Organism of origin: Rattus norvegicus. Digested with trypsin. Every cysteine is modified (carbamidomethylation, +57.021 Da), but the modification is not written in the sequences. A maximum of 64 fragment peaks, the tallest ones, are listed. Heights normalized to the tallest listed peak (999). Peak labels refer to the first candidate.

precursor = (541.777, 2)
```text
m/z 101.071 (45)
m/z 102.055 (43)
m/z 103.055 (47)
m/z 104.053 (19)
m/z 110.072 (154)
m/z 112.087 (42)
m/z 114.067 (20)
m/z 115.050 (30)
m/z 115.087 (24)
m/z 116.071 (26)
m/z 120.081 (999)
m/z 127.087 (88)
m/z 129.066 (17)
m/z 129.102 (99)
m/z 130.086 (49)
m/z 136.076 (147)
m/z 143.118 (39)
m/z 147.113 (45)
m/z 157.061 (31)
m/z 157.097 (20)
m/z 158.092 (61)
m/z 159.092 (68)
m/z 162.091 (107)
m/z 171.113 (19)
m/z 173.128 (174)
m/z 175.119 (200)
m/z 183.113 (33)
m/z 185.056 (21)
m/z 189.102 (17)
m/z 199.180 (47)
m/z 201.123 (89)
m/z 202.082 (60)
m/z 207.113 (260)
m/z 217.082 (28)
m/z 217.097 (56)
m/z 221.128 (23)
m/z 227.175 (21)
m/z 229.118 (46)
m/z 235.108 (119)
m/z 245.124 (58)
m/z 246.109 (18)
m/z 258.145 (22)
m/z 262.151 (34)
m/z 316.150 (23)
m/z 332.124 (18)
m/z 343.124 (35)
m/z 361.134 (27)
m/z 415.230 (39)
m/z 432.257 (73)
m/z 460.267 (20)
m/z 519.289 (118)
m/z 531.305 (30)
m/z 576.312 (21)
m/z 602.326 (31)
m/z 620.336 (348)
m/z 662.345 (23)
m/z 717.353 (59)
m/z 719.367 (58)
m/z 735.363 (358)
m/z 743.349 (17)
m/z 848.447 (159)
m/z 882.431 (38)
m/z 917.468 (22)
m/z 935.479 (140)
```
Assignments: {"y1 +R": 175.119, "y2 +S": 262.151, "y4 +GI": 432.257, "y5 +S": 519.289, "y6 +T": 620.336, "y7 +D": 735.363, "y8 +I": 848.447, "y9 +S": 935.479, "b2 +FS": 235.108, "y1-NH3": 158.092, "y2-NH3": 245.124, "y4-NH3": 415.230, "y6-H2O": 602.326, "y7-H2O": 717.353, "y9-H2O": 917.468, "b2-H2O": 217.097, "a2": 207.113, "int GI-CO": 143.118, "int GI": 171.113, "int SI-CO": 173.128, "int SI-H2O": 183.113, "int SI": 201.123, "int DT": 217.082, "int ID": 229.118, "int TSG": 246.109, "int SGI": 258.145, "int SID": 316.150, "int DTSG": 361.134, "imm R-NH3": 112.087, "imm F": 120.081}
Candidates, best first: {"FSIDTSGISR": "confident, 99%"}
Modified residues: none; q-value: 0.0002; From protein: C3 and PZP-like, alpha-2-macroglobulin domain containing 8 (Mug6, A0A8I6AG69); Location: 398-407; Observed mass: 1081.539 Da; Order taken from the database: G7-I8